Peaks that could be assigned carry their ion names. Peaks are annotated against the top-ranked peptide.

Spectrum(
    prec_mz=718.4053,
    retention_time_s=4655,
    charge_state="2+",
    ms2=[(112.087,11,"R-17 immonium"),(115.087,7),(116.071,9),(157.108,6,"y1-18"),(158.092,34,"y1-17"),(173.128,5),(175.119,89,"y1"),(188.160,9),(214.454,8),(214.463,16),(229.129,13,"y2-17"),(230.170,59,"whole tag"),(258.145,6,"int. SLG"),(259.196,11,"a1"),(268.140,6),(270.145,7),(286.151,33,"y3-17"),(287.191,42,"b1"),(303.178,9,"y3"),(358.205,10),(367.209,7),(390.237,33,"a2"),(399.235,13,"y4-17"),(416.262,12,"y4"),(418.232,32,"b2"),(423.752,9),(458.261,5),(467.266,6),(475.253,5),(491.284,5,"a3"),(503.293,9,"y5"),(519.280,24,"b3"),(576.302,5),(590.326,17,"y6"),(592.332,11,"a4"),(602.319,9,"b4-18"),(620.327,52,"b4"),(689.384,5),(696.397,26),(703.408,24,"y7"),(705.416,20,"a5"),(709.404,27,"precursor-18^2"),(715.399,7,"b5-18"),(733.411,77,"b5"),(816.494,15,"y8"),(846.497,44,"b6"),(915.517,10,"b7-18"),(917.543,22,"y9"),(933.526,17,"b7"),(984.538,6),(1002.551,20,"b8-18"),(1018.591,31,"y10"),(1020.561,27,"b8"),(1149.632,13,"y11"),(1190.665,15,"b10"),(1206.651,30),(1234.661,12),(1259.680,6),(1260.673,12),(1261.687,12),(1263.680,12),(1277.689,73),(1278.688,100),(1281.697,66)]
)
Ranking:
1) (tmt)-GMTTLLSSLGAR [99%]
PTMs: a TMT 6/10/11-plex tag on the N-terminus | Precursor error: -7.4 ppm | Share of listed intensity explained: 66% | Bonds covered: 11 of 11 | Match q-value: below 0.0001 | Source protein: 2,4-dienoyl-CoA reductase [(3E)-enoyl-CoA-producing], mitochondrial (DECR1, F6YPT0) | Residues: 70-81 | Species: Equus caballus | Stretches of unproven order: none

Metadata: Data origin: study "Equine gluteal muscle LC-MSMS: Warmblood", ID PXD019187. Species sampled: Equus caballus. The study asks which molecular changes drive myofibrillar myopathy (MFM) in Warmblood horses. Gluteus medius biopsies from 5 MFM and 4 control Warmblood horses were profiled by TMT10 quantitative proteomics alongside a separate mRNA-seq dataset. The sample: strain: Warmblood; material: gluteus medius muscle; mixed groups: myofibrillar myopathy and control horses in one TMT10 set; extract: RIPA buffer protein extract, tryptic peptides. The peptides result from digestion with trypsin. The instrument used was Q Exactive HF.